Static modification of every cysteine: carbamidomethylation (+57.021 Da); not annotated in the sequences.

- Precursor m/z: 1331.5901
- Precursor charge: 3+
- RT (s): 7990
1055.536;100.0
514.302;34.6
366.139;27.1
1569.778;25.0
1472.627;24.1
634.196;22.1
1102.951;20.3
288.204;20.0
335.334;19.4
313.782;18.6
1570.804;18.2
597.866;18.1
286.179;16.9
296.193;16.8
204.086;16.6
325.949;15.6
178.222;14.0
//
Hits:
1. GDSEDGSPSGTNAETPSGDDFSLSLADTNLPSEVEPELR, about even, 60%
Assignments: 288.204 -> y2, 514.302 -> y4, 1055.536 -> y9, 1569.778 -> y14

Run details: The sample derives from Homo sapiens. Conditions of this sample: material: retinal pigment epithelium, organelle-enriched fraction; clinical group: early AMD (Minnesota Grading System stage 2). Proteolysis: trypsin. Instrument: Orbitrap Fusion Lumos.